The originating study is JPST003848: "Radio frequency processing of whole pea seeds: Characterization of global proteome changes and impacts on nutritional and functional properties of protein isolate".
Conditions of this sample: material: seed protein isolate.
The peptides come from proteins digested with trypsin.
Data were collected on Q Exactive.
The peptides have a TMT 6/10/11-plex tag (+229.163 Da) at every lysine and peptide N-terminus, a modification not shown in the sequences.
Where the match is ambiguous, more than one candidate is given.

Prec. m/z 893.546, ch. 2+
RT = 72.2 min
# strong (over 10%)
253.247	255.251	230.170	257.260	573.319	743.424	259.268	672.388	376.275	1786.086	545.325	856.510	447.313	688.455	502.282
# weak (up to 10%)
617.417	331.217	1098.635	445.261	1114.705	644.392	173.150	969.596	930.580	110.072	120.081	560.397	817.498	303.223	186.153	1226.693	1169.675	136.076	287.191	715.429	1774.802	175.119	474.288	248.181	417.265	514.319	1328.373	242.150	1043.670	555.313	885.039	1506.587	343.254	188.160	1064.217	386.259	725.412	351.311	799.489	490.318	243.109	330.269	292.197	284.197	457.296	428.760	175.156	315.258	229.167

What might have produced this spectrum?
TNGAVALLEAGLAK - almost certain, 99%

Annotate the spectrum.
y1 376.275, y2 447.313, y3 560.397, y4 617.417, y5 688.455, y6 817.498, y7 930.580, y8 1043.670, y9 1114.705, b1 331.217, b2 445.261, b3 502.282, b4 573.319, b5 672.388, b6 743.424, b7 856.510, b8 969.596, b9 1098.635, b10 1169.675, b11 1226.693, y6-H2O 799.489, b4-H2O 555.313, b6-H2O 725.412, a1 303.223, a2 417.265, a3 474.288, a4 545.325, a5 644.392, a6 715.429, precursor-NH3²⁺ 885.039, precursor 1786.086, internal-AVA 242.150, internal-NGA 243.109, internal-VAL 284.197, intact tag 230.170

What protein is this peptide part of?
Translin-1 (KIW84_051820, A0A9D5AE82, Pisum sativum), residues 798 to 811; number of other genes with the same peptide: 3.